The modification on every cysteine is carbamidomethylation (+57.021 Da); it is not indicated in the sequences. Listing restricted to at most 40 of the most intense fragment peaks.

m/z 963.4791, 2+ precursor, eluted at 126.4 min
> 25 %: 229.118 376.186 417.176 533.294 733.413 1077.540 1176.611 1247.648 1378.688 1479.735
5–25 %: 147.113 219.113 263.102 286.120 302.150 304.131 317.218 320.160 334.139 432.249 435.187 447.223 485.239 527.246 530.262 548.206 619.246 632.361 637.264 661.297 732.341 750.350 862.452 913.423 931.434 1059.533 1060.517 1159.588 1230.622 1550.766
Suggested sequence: IDFATMAVNTETVTDAVK (prob. 99%)
Modified residues: none
Elemental formula: C83H136N20O30S
Precursor mass error: -0.8 ppm
Share of listed intensity explained: 87%
Backbone bonds with an ion: 14 of 17
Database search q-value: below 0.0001
Organism: Bdellovibrio bacteriovorus
Residues whose order the peaks leave open: I1-D2, N9-T10, A16-V17
Explained peaks: y1 (147.113), int FA (219.113), b2 (229.118), int DF (263.102), int ATM-H2O (286.120), int FAT-H2O (302.150), int ATM (304.131), y3 (317.218), int FAT (320.160), int DFA (334.139), b3 (376.186), y4 (432.249), int DFAT (435.187), b4 (447.223), b5-H2O (530.262), y5 (533.294), y6 (632.361), b6-H2O (661.297), b7-H2O (732.341), y7 (733.413), b7 (750.350), y8 (862.452), y10-H2O (1059.533), y10-NH3 (1060.517), y10 (1077.540), y11-NH3 (1159.588), y11 (1176.611), y12-NH3 (1230.622), y12 (1247.648), y13 (1378.688), y14 (1479.735), y15 (1550.766)

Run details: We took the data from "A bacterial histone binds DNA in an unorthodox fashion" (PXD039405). Proteolysis: trypsin. Frag. method: HCD.